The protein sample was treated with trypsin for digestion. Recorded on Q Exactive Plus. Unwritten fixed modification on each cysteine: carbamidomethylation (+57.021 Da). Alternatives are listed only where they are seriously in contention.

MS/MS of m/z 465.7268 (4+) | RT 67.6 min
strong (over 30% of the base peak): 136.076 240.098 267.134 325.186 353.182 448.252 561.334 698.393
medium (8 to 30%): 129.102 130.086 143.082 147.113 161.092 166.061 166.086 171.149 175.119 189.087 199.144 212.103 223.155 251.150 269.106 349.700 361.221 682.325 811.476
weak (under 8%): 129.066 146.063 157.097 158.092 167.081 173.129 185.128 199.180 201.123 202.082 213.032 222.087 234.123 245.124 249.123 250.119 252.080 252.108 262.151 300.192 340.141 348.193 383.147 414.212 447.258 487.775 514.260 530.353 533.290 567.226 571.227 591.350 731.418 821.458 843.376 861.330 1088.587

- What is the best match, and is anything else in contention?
  STMHNSNNYLHLSVSR
Probability correct: 0.99

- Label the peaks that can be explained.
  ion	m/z
y5	561.334
y4	448.252
y6	698.393
Y immonium	136.076
y1	175.119
y6++	349.700
y7	811.476
a2	161.092
y3	361.221
b2	189.087
internal LSV	300.192
b5	571.227
y2-NH3	245.124
y13+++	514.260
y1-NH3	158.092
internal MHN	383.147
y9	1088.587
y2	262.151
internal YLH	414.212
y8++	487.775
b15++	843.376